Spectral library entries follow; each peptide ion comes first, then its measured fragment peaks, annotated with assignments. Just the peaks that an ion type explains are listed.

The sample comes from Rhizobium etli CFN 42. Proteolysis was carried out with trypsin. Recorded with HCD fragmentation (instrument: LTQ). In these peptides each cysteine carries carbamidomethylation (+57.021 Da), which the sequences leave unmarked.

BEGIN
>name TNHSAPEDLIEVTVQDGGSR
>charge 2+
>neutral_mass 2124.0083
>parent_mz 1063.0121
|Product m/z|abundance|label|
|-----|-----|-----|
|110.072|2184|imm(H)|
|225.099|1161|internal HS|
|296.136|770|internal HSA|
|335.147|909|b3-H2O|
|353.157|3872|b3|
|376.195|4094|y4|
|422.179|1661|b4-H2O|
|440.190|2817|b4|
|483.232|817|a5|
|493.216|4805|b5-H2O|
|511.227|3457|b5|
|619.282|1157|y6|
|718.349|936|y7|
|819.396|2426|y8|
|918.466|1556|y9|
|946.464|740|y18-H2O^2|
|955.467|1597|y18^2|
|1047.507|2561|y10|
|1054.508|1282|prec-NH3^2|
|1078.515|759|b10|
|1160.593|1639|y11|
|1273.675|2078|y12|
|1388.694|865|y13|
|1614.800|10000|y15|
|1685.837|2404|y16|
|1772.867|1958|y17|
END
Confidence: secure, 99%